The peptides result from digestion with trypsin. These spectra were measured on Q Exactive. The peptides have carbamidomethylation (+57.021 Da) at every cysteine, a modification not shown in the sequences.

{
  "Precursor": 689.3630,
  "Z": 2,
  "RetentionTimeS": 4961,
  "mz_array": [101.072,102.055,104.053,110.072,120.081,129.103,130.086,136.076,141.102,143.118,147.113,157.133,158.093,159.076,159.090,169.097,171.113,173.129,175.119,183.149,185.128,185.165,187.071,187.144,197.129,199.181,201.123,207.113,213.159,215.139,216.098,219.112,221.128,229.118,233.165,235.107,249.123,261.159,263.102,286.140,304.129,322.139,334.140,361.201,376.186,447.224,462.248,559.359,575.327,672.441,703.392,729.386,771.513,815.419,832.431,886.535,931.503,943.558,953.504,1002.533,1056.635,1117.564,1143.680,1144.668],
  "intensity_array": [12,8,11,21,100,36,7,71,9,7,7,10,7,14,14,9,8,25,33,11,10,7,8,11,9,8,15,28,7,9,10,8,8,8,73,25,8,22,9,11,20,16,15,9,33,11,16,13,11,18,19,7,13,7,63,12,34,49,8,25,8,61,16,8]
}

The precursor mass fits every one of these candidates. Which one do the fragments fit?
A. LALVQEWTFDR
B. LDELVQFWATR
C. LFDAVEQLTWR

LFDAVEQLTWR, option C. How many b and y ions match? 2 for A, 2 for B and 12 for C.

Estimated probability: 99%
Ion assignments:
175.119	y1
361.201	y2
462.248	y3
575.327	y4
703.392	y5
832.431	y6
931.503	y7
1002.533	y8
1117.564	y9
261.159	b2
376.186	b3
447.224	b4
158.093	y1-17
233.165	a2
143.118	internal-AV-28
159.076	internal-DA-28
171.113	internal-AV
187.071	internal-DA
187.144	internal-LT-28
197.129	internal-LT-18
201.123	internal-VE-28
215.139	internal-LT
229.118	internal-VE
235.107	internal-FD-28
263.102	internal-FD
286.140	internal-DAV
334.140	internal-FDA
101.072	Imm-Q
102.055	Imm-E
120.081	Imm-F
159.090	Imm-W